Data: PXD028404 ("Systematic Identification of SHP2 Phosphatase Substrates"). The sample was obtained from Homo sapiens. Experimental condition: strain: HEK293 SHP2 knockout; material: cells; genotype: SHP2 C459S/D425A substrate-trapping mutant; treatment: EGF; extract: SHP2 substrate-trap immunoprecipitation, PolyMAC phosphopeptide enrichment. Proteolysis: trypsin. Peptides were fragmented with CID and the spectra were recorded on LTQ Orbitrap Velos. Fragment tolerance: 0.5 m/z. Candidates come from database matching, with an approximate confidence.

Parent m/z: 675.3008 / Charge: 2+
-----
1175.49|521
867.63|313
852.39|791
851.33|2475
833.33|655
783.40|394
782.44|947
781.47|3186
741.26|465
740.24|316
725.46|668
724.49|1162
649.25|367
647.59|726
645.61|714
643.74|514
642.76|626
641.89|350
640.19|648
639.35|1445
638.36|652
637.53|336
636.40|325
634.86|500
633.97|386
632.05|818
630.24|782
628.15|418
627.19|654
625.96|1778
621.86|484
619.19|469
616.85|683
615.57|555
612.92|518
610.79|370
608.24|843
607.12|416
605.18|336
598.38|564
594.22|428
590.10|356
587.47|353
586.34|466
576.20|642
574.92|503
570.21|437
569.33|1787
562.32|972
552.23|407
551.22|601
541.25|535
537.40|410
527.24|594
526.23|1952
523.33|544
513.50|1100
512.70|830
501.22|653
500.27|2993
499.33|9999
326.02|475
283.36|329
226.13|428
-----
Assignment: [Gln->pyro-Glu]-QDVY[Phospho]GPQPQVR [99%]
Modified residues: cyclisation to pyroglutamate on the N-terminus and phosphorylation on Y4 | Formula: C56H85N16O21P | Intensity explained: 56% | Protein match: Catenin delta-1 (CTNND1, O60716) | Observed mass: 1348.587 Da | Order not shown by the fragments: Q1-D2, P6-Q7, P8-V10
Fragment ions: 499.33 = y4; 724.49 = y6; 781.47 = y7; 512.70 = y8++; 562.32 = y9++; 326.02 = b3; 569.33 = b4; 625.96 = b5; 851.33 = b7; 1175.49 = b10; 551.22 = b4-H2O; 608.24 = b5-H2O; 833.33 = b7-H2O; 541.25 = a4; 500.27 = y4 isotope; 570.21 = b4 isotope; 725.46 = y6 isotope; 782.44 = y7 isotope; 852.39 = b7 isotope